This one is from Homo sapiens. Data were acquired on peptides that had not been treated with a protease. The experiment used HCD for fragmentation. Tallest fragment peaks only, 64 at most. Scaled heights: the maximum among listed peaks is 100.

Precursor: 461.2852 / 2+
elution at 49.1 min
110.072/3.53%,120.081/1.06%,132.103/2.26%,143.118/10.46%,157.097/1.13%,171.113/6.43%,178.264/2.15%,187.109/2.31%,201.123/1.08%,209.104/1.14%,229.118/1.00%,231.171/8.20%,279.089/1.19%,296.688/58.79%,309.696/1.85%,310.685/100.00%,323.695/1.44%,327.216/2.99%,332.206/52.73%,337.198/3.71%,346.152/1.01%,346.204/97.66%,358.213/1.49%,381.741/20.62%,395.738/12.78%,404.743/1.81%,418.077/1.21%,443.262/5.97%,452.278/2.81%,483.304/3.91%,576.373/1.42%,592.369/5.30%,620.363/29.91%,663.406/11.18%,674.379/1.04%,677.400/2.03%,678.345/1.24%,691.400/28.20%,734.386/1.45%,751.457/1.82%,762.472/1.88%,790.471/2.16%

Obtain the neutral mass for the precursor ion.
Result 920.556 Da; calc: (m/z − 1.00728) × 2.

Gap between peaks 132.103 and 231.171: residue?
Spacing 99.068 -> valine (V), residue mass 99.068.

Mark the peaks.
- b6++, 310.69
- b7++, 346.20
- b6, 620.36
- b7, 691.40
- b8++, 395.74
- a7, 663.41
- a2, 143.12
- y2, 231.17
- b2, 171.11
- a6, 592.37
- b5, 483.30
- b7-H2O++, 337.20
- immonium H, 110.07
- b3, 327.22
- precursor-H2O++, 452.28
- y1, 132.10
- b8, 790.47
- a8, 762.47
- y7, 751.46
- internal HA, 209.10
- internal VG, 157.10
- b7-NH3, 674.38

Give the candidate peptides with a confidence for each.
GIRVGHAVL (confidence 0.99)

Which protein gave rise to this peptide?
Trafficking protein particle complex subunit 4 (TRAPPC4, Q9Y296), residues 56 to 64.

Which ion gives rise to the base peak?
Identity of m/z 310.685: b6++ - the first 6 residues (GIRVGH), charge 2+.

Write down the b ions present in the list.
b2, b3, b5, b6, b7 and b8.